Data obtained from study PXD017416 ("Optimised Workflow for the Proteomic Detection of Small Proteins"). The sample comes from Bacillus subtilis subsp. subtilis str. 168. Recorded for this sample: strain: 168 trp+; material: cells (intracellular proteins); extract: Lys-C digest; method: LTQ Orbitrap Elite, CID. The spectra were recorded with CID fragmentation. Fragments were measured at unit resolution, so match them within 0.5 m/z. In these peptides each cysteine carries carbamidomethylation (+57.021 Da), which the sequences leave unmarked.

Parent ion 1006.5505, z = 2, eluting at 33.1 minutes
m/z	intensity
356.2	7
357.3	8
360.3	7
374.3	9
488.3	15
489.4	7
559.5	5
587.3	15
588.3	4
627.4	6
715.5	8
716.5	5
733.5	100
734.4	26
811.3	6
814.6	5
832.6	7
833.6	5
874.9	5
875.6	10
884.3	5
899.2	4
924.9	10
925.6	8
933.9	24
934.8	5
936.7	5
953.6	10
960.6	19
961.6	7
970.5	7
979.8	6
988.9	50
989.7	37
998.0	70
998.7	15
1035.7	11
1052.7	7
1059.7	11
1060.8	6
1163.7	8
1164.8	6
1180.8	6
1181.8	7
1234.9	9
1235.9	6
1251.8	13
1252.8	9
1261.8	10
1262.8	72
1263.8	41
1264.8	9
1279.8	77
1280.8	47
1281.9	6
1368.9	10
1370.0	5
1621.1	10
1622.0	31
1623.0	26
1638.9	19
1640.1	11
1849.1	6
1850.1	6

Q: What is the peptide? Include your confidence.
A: QSGQSRPLVVGAVPFDQVK 0.99

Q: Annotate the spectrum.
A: 356.2 [y3-18] | 357.3 [y3-17] | 374.3 [y3] | 488.3 [b5] | 627.4 [b6-17] | 715.5 [y6-18] | 733.5 [y6] | 734.4 [y6+i] | 814.6 [y7-18] | 832.6 [y7] | 833.6 [y7+i] | 899.2 [y17^2] | 925.6 [a9] | 933.9 [b18^2 or y18-18^2] | 936.7 [b9-17] | 953.6 [b9] | 960.6 [y9] | 961.6 [y9+i] | 998.0 [parent-18^2] | 1035.7 [b10-17] | 1052.7 [b10] | 1059.7 [y10] | 1060.8 [y10+i] | 1163.7 [b12-17] | 1164.8 [b12-17+i] | 1180.8 [b12] | 1251.8 [a13] | 1261.8 [b13-18] | 1262.8 [b13-17] | 1263.8 [b13-17+i] | 1279.8 [b13] | 1280.8 [b13+i] | 1368.9 [y13] | 1370.0 [y13+i] | 1621.1 [b16-18] | 1622.0 [b16-17] | 1623.0 [b16-17+i] | 1638.9 [b16] | 1640.1 [b16+i] | 1849.1 [b18-17] | 1850.1 [b18-17+i]

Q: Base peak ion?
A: It is y6 at m/z 733.5: the last 6 residues (PFDQVK), charge 1+.

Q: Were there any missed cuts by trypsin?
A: Missed sites: 0.

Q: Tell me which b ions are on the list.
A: b5, b9, b10, b12, b13 and b16.

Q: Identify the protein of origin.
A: Isochorismate synthase DhbC (dhbC, P45744), residues 67 to 85.